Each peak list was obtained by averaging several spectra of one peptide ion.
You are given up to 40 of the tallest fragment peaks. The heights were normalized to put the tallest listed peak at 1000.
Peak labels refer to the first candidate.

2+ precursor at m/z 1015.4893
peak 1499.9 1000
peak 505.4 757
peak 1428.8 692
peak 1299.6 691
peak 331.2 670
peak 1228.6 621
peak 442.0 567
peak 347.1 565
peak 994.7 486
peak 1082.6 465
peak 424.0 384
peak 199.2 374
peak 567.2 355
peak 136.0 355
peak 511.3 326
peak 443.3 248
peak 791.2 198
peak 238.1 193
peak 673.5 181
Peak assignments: 347.1 = y3, 505.4 = y5, 994.7 = y9, 1228.6 = y11, 1299.6 = y12, 1428.8 = y13, 1499.9 = y14, 331.2 = a4
Proposed sequence: ADDGTAAEAFSTLFQSALSK (confidence 0.90)
Molecular formula: C88H136N22O33 | Calculated mass: 2028.9640 Da

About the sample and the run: Derived from Zea mays. Fragmentation method: HCD. Fragment m/z values are accurate only to about 0.5.